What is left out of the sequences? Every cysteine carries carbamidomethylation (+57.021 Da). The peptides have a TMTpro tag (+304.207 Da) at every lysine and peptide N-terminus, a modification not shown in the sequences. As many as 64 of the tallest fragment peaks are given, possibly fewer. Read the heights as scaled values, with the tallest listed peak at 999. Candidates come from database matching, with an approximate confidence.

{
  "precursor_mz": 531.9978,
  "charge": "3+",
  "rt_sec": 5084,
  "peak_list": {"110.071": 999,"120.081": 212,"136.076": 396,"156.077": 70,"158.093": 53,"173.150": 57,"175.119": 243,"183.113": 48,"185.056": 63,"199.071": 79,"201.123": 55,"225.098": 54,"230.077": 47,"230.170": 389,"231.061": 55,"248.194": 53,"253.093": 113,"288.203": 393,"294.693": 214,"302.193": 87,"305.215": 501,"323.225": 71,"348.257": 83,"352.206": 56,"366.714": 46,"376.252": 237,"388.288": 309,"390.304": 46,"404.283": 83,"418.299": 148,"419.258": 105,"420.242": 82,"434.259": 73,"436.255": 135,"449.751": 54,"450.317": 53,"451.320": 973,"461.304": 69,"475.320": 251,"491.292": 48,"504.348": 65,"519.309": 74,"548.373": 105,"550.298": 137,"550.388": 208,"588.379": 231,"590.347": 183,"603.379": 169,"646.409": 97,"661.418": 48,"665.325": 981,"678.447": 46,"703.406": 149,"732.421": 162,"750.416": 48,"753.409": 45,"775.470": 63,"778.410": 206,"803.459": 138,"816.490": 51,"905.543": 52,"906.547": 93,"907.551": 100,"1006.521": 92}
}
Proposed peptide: AVQEAIQVK
ID confidence: near certain
Not ruled out: n/a
Formula: C59[13C]14H126N14[15N]4O20
Theoretical neutral mass: 1592.9747 Da
Matched intensity: 26%
Bond coverage: 8 of 8
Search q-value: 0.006
Species: Homo sapiens
Precursor neutral mass: 1592.972 Da
Peak identities:
451.320  y1
550.388  y2
678.447  y3
376.252  b1
475.320  b2
603.379  b3
732.421  b4
803.459  b5
661.418  y3-17
348.257  a1
305.215  intact tag

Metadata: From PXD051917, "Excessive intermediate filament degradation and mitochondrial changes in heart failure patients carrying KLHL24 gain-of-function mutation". Sample: Homo sapiens. Enzyme used for proteolysis: trypsin. Fragmentation was carried out by HCD, with Orbitrap Exploris 480 as the instrument.